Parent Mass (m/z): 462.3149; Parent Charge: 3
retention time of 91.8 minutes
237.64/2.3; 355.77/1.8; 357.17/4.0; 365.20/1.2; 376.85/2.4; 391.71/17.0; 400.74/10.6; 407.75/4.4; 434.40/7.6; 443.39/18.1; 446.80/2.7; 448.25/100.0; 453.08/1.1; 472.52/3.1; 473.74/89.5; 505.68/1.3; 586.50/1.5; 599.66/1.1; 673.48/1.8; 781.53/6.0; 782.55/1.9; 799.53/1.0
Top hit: K[TMT6plex]AVAISLPK[TMT6plex] (40%) or [TMT6plex]-KAVAISLPK[TMT6plex] (25%)
Too few site-determining ions to place the modification firmly.
Labelled peaks for the leading candidate:
m/z 237.64: y2++
m/z 357.17: b5++
m/z 391.71: b6-H2O++ or b6-NH3++
m/z 400.74: b6++
m/z 448.25: b7-H2O++ or b7-NH3++
m/z 473.74: y2
m/z 673.48: y4
m/z 781.53: b6-H2O
m/z 799.53: b6

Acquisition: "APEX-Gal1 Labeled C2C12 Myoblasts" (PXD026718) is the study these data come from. Sample organism: Mus musculus. Conditions of this sample: strain: C2C12; material: myoblast cells; treatment: APEX-galectin-1 proximity labeling; extract: streptavidin enrichment of biotinylated proteins. Protease for the digest: trypsin. Acquisition details: instrument Orbitrap Fusion, fragmentation CID. Fragment tolerance: 0.5 m/z.